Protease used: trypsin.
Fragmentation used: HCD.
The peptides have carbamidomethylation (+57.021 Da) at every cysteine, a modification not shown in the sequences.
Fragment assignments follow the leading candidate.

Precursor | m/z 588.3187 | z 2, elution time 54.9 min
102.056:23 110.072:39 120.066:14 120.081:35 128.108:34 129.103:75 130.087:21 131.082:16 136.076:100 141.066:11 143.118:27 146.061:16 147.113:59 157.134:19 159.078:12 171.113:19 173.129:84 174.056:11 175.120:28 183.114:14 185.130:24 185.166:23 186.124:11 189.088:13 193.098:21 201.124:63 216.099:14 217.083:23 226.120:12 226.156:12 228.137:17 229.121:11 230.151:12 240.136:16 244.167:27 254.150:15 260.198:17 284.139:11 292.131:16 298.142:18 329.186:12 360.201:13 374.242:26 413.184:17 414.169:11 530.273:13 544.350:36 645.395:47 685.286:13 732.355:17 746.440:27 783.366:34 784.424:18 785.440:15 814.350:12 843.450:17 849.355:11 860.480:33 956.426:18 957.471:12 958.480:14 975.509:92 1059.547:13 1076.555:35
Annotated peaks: {"147.113": "y1 +K", "260.198": "y2 +L", "374.242": "y3 +N", "544.350": "y5 +GL", "645.395": "y6 +T", "746.440": "y7 +T", "860.480": "y8 +N", "975.509": "y9 +D", "1076.555": "y10 +T", "201.124": "b2 +VT", "129.103": "y1-H2O", "130.087": "y1-NH3", "843.450": "y8-NH3", "958.480": "y9-NH3", "1059.547": "y10-NH3", "530.273": "y10-NH3++", "183.114": "b2-H2O", "298.142": "b3-H2O", "173.129": "a2"}
Putative IDs:
#1 VTDNTTGLNLK | high, 99%
Chemical formula: C49H86N14O19; Monoisotopic mass: 1174.6194 Da; Precursor error: +3.0 ppm; Explained intensity: 44%; Backbone bonds with an ion: 9 of 10; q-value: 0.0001; Measured neutral mass: 1174.623 Da